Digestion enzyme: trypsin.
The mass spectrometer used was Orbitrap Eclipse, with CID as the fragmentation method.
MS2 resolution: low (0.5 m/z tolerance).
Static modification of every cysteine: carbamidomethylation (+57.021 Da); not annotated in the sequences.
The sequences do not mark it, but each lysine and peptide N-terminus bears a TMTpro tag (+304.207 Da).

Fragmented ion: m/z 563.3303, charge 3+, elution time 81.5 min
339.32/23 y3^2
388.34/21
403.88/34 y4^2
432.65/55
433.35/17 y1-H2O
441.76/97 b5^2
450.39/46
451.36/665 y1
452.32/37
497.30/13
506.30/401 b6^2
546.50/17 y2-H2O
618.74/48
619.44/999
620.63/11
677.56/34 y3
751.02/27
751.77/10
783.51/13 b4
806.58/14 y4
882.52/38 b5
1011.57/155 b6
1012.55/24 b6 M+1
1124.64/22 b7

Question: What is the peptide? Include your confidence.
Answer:
  FDESVELLK (prob. 99%)

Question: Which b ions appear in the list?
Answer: b4, b5, b6 and b7.

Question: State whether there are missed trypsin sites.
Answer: The peptide contains none.

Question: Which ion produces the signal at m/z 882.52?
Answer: m/z 882.52 = b5; the first 5 residues (FDESV), charge 1+.